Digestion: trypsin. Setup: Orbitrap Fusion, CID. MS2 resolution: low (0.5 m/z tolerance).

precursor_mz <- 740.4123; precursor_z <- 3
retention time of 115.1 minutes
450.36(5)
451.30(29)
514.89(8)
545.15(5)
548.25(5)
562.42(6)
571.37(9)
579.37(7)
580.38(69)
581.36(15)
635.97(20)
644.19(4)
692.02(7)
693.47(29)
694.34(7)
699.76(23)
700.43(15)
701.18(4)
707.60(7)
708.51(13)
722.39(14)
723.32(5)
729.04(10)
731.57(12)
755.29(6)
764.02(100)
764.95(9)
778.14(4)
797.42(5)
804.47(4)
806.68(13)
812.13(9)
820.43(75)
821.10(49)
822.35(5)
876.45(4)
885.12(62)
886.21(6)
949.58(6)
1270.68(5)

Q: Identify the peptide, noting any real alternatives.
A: {"[TMTpro]-SHQIEELEQQIEK[TMTpro]": 0.99}

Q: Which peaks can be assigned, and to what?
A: b5++ 450.36 | y1 451.30 | b6++ 514.89 | b7++ 571.37 | y2 580.38 | y2 isotope 581.36 | b8++ 635.97 | y3 693.47 | y3 isotope 694.34 | b9++ 699.76 | b10++ 764.02 | y4-NH3 804.47 | b11++ 820.43 | b12++ 885.12 | y5 949.58 | b8 1270.68

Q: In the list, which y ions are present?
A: y1, y2, y3 and y5.

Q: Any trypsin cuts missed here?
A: There are none.

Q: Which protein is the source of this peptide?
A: Kinesin-like protein KIF20B (KIF20B, Q96Q89), residues 1075 to 1087.